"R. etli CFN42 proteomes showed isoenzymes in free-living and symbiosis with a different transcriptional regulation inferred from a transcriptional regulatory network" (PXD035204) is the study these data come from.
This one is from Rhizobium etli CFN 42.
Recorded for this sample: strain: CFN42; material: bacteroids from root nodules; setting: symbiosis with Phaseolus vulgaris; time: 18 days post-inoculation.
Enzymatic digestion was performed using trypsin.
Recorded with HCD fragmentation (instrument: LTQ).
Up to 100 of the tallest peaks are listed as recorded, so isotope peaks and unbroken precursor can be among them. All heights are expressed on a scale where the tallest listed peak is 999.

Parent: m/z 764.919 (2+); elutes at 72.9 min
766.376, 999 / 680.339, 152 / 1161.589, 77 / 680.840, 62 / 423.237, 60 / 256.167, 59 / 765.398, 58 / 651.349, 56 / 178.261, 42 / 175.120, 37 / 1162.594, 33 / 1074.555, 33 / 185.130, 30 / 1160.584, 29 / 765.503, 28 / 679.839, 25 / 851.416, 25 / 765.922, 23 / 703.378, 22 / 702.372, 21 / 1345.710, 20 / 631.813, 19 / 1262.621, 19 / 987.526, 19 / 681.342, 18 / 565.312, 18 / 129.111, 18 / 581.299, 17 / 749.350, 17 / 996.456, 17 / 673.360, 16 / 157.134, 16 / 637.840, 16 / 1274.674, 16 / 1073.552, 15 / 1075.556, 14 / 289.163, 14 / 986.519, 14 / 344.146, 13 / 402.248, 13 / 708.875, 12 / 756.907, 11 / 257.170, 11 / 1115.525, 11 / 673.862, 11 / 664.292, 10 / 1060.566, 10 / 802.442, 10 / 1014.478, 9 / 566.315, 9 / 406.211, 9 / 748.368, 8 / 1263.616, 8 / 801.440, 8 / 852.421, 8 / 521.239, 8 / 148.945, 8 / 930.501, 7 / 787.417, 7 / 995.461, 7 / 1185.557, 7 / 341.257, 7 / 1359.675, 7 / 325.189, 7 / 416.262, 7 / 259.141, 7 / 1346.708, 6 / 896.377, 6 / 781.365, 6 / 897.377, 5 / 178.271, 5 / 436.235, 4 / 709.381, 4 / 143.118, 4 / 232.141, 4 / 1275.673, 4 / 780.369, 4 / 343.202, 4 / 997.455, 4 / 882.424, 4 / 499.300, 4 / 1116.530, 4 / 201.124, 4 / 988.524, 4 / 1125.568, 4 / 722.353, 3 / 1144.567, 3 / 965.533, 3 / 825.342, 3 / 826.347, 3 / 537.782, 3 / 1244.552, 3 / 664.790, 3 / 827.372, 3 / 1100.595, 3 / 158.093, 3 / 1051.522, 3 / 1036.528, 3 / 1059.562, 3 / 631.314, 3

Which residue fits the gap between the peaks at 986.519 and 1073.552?
With a residue mass of 87.032, serine (S) matches the gap of 87.033.

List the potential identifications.
IAALSSGQVHYINR, 99%

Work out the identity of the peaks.
- a2, 157.13
- y1-NH3, 158.09
- y1, 175.12
- b2, 185.13
- b3, 256.17
- b3 13C, 257.17
- y2, 289.16
- internal AALS, 343.20
- y3, 402.25
- y4, 565.31
- y4 13C, 566.32
- y5, 702.37
- y6, 801.44
- y8, 986.52
- y9, 1073.55
- y10, 1160.58

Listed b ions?
b2 and b3.

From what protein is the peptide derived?
Probable peptide ABC transporter, substrate-binding protein (RHE_PC00130, Q2K1H6), residues 280 to 293.

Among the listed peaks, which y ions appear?
y1, y2, y3, y4, y5, y6, y8, y9 and y10.

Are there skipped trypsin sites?
None present.